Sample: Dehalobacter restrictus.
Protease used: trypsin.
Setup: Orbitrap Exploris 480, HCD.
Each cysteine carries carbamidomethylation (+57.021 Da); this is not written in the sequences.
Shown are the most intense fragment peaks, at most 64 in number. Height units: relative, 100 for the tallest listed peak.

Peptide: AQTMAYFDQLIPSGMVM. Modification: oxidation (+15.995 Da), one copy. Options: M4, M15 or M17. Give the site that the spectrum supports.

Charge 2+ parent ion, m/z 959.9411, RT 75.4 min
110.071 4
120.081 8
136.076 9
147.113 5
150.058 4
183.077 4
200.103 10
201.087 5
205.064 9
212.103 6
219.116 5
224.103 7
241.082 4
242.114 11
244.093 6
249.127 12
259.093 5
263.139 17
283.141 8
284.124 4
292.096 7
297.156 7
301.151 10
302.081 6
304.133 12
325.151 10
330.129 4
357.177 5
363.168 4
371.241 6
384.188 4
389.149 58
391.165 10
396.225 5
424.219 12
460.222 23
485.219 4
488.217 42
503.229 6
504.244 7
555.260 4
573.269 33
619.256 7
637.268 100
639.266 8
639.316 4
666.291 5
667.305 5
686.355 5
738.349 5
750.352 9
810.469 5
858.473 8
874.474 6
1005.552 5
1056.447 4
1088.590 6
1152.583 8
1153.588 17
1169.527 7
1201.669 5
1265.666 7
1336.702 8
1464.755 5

The modification resides on M15; written in full, AQTMAYFDQLIPSGM(+15.99)VM. For y1 at 150.058 and y2 at 249.127, M15 gives a match and placement on M17 gives none. Fits M15, not M4: y6 at 637.268, y7 at 750.352 and b10 at 1169.527.

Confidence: high, 98%
Peak labels: 120.081 [F immonium] | 136.076 [Y immonium] | 150.058 [y1] | 183.077 [b2-NH3] | 200.103 [b2] | 224.103 [int. PSG-H2O] | 242.114 [int. PSG] | 249.127 [y2] | 283.141 [b3-H2O] | 284.124 [b3-NH3] | 292.096 [int. SGM(+15.99)] | 301.151 [b3] | 304.133 [int. TMA] | 357.177 [int. DQL] | 389.149 [int. PSGM(+15.99)] | 391.165 [int. SGM(+15.99)V] | 485.219 [b5-H2O] | 488.217 [int. PSGM(+15.99)V] | 503.229 [b5] | 504.244 [int. FDQL] | 573.269 [y6-CH4SO] | 619.256 [y6-H2O] | 637.268 [y6] | 666.291 [b6] | 686.355 [y7-CH4SO] | 750.352 [y7] | 1056.447 [b9] | 1169.527 [b10]